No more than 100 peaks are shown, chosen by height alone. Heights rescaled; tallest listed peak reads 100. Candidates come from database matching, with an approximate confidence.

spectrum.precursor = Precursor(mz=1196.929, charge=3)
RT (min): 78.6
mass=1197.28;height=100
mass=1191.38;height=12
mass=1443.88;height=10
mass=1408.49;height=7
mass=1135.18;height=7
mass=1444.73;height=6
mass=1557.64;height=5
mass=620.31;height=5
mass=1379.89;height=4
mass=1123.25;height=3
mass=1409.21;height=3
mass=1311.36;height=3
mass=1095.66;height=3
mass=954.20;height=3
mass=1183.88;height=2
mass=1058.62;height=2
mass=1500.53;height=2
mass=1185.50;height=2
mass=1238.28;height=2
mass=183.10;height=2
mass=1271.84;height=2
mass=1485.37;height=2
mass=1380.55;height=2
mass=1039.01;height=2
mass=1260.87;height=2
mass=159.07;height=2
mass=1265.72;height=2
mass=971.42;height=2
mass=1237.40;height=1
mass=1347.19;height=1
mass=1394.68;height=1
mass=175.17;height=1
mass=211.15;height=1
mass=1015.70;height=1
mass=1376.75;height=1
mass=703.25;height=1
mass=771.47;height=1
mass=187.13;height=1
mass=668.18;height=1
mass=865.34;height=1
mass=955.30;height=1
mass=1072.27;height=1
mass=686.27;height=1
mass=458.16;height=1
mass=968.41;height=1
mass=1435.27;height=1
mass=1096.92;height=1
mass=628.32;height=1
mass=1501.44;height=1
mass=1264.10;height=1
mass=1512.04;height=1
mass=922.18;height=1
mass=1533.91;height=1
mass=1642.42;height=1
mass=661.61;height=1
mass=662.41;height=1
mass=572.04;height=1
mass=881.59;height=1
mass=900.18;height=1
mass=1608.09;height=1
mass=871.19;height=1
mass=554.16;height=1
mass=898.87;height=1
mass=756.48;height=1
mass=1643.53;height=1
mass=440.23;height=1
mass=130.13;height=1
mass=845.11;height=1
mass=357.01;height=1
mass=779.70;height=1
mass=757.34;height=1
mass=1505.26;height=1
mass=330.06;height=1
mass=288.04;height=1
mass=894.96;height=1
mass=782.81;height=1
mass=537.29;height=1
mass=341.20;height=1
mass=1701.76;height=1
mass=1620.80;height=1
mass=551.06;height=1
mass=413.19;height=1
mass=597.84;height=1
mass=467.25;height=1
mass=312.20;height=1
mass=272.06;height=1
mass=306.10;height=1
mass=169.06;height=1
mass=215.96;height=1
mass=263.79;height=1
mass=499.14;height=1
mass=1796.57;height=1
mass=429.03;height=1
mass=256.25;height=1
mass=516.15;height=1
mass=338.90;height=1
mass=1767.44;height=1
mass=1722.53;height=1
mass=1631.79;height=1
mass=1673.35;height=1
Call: SVSTTNIAGHFNDESPLGLRQILSQSTDSLNMR
Match confidence: 99%
Alternative assignments: none found
Modifications: none | Molecular formula: C150H246N46O54S | Calculated mass: 3587.7638 Da | Explained intensity: 27% | Cleavages seen: 16 of 32 | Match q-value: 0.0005 | Source protein: Rho guanine nucleotide exchange factor 2 (Arhgef2, Q60875) | Residues: 149-181 | Order not shown by the fragments: S1-V2, S3-T4, N12-D13, S15-G18, R20-D28, S29-N31
Fragment assignments: 159.07 a2; 169.06 b2-H2O; 175.17 y1; 187.13 b2; 256.25 b3-H2O; 306.10 y2; 458.16 b5-H2O; 620.31 y5; 686.27 b7-NH3; 703.25 b7; 756.48 b8-H2O; 881.59 y15^2; 968.41 b10; 971.42 b19^2; 1058.62 y19^2; 1072.27 y29^3; 1123.25 y20^2; 1135.18 y31^3; 1237.40 y22^2; 1260.87 b24-H2O^2; 1311.36 y23^2; 1379.89 y24^2; 1408.49 y25^2; 1443.88 y26^2; 1485.37 b28^2; 1500.53 y27^2; 1557.64 y28^2; 1608.09 y29^2; 1631.79 y14-NH3; 1642.42 b31^2; 1701.76 y31^2

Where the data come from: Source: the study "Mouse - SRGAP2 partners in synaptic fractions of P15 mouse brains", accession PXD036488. The sample derives from Mus musculus. The sample: strain: Swiss; material: brain synaptic membrane fraction; time: postnatal day 15; extract: co-immunoprecipitation, on-bead tryptic digest. The peptides come from proteins digested with trypsin. These are HCD spectra acquired on Orbitrap Fusion. Low-resolution MS/MS; allow 0.5 m/z on fragment masses.